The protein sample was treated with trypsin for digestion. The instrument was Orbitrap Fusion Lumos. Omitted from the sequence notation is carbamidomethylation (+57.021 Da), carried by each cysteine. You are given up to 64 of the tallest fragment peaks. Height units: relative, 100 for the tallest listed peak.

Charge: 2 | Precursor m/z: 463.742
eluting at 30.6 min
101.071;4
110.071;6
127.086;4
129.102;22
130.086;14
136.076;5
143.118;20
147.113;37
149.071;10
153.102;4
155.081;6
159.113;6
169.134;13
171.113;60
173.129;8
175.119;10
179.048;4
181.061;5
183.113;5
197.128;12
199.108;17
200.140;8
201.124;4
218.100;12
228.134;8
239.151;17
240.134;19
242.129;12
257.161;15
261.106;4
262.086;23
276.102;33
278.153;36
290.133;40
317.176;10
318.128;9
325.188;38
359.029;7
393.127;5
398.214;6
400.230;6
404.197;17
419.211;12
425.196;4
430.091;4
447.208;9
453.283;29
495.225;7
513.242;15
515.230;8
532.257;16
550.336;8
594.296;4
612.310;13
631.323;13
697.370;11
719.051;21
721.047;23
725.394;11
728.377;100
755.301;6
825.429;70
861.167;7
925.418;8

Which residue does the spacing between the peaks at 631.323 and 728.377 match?
A difference of 97.054 is observed; it matches proline (P), residue mass 97.053.

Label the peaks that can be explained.
179.048 → y(1)
276.102 → y(2)
404.197 → y(3)
532.257 → y(4)
631.323 → y(5)
728.377 → y(6)
825.429 → y(7)
199.108 → b(2)
515.230 → y(4)-17
278.153 → b(3)-18
171.113 → a(2)
325.188 → int(PVQ)
453.283 → int(PVQK)
550.336 → int(PPVQK)
101.071 → immonium Q

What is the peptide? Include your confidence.
1. TPPVQKPC (confidence 0.99)

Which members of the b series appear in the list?
b2.

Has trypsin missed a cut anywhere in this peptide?
The peptide contains none.